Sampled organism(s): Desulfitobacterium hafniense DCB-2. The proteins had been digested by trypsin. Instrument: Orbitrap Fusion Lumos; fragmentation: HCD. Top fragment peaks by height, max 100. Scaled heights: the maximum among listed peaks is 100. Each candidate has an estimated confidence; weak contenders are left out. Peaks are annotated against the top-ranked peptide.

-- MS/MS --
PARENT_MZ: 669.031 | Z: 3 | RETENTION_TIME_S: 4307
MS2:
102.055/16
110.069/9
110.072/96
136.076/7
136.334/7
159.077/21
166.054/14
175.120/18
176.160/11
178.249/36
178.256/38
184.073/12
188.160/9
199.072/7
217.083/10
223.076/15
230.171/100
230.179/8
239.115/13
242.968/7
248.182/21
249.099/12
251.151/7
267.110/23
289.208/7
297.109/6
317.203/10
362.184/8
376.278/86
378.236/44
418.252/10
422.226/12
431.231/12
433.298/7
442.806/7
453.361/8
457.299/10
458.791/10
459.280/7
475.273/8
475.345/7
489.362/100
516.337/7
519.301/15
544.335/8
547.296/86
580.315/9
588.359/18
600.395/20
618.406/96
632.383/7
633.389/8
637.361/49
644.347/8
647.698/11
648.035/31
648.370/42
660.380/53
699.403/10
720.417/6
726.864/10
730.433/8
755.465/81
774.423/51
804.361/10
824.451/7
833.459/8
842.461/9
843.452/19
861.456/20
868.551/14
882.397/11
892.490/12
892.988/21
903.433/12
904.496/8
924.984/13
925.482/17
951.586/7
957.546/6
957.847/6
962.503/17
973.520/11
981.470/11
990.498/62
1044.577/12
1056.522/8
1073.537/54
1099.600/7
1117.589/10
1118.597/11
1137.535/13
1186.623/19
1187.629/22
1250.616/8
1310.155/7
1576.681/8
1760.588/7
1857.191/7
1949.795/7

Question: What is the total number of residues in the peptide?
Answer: Its length is 13 residues.

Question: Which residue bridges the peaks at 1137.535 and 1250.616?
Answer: That is a gap of 113.081, so it matches leucine or isoleucine (L/I) (residue mass 113.084).

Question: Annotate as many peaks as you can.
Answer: 376.278 (y1), 489.362 (y2), 618.406 (y3), 755.465 (y4), 378.236 (y4 2+), 868.551 (y5), 317.203 (b1), 418.252 (b2), 547.296 (b3), 660.380 (b4), 774.423 (b5), 861.456 (b6), 990.498 (b7), 1137.535 (b8), 1250.616 (b9), 600.395 (y3-H2O), 951.586 (y6-CH4SO), 843.452 (b6-H2O), 1073.537 (b8-CH4SO), 1186.623 (b9-CH4SO), 289.208 (a1), 519.301 (a3), 632.383 (a4), 833.459 (a6), 962.503 (a7), 647.698 (precursor-CH4SO 3+), 199.072 (internal-SE-H2O), 217.083 (internal-SE), 239.115 (internal-HE-CO), 249.099 (internal-HE-H2O), 251.151 (internal-IH), 267.110 (internal-HE), 102.055 (imm E), 110.072 (imm H), 230.171 (tag ion), 1187.629 (b9-CH4SO 13C)

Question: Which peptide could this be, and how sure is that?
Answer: [TMT6plex]-STEINSEM[Oxidation]IHELK[TMT6plex]
How sure: 0.99

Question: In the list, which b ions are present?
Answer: b1, b2, b3, b4, b5, b6, b7, b8 and b9.